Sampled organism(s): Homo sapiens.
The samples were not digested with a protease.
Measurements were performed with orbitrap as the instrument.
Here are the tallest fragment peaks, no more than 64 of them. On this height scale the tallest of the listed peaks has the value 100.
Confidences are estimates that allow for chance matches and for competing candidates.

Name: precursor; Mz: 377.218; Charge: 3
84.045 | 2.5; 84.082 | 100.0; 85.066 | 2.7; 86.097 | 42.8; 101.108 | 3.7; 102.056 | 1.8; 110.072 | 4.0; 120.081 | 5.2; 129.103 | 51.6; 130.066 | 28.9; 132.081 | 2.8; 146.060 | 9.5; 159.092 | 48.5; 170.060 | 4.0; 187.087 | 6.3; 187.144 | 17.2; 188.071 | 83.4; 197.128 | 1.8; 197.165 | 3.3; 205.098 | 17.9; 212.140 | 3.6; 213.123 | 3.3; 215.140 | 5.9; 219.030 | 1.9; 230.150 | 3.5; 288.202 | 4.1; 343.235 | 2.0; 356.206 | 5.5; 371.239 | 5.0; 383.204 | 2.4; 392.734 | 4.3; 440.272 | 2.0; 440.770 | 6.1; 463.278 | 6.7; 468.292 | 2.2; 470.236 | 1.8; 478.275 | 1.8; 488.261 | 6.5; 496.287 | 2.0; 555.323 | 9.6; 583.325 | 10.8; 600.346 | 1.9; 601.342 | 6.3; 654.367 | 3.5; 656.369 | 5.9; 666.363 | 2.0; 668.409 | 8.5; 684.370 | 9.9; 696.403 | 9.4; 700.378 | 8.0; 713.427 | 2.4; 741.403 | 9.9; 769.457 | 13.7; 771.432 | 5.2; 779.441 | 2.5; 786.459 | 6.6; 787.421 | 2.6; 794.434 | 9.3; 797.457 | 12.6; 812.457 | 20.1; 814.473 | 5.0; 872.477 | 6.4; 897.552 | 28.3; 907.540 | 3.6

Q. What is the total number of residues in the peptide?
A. Number of residues: 9.

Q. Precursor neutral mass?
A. Neutral mass: 1128.632 Da; formula: (m/z − 1.00728) × 3.

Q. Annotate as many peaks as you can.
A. 205.098 is y1 +W; 700.378 is y5; 230.150 is b2 +KT; 343.235 is b3 +L; 812.457 is b7; 463.278 is b8++ +L; 187.087 is y1-H2O; 212.140 is b2-H2O; 213.123 is b2-NH3; 907.540 is b8-H2O; 101.108 is a1; 383.204 is int. PRE; 470.236 is int. SPRE; 496.287 is int. PREL; 84.045 is imm. E-H2O; 84.082 is imm. K-NH3; 86.097 is imm. L/I; 102.056 is imm. E; 159.092 is imm. W

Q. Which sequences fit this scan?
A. KTLSPRELW (very high, 99%)

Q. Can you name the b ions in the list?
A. b2, b3, b7 and b8.